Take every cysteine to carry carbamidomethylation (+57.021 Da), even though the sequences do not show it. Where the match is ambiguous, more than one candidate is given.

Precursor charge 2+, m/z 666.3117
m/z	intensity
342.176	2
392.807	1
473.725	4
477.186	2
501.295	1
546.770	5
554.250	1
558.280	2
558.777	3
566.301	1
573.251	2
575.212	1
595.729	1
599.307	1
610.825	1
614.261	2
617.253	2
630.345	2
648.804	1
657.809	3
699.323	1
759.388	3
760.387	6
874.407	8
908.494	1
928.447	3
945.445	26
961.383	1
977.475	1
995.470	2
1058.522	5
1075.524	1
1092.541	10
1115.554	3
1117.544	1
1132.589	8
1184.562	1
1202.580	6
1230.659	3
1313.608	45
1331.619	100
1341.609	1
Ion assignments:
y4 501.295
y5 +E 630.345
y6 +E 759.388
y7 +D 874.407
y8 +A 945.445
y9 +L 1058.522
y10 +G 1115.554
y10++ 558.280
y11 +S 1202.580
b6 573.251
y11-H2O 1184.562
prec-NH3++ 657.809
prec 1331.619
y10++ iso1 558.777
Likeliest peptide: ESGLADEEEKPK
Assignment confidence: secure, 99%
Formula: C55H90N14O24; Calculated monoisotopic mass: 1330.6252 Da; Precursor error: -12.3 ppm; Intensity explained: 59%; Backbone bonds with an ion: 8 of 11; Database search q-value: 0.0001; Protein: FACT complex subunit (PDIGIT_LOCUS9132, A0A9W4UJA0); Order not shown by the fragments: E9-K12

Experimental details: Material from Periconia digitata was analysed. Sample details: strain: Y3 (CNCM I-4278); material: mycelium. The protein sample was treated with trypsin for digestion. MS instrument: timsTOF Pro.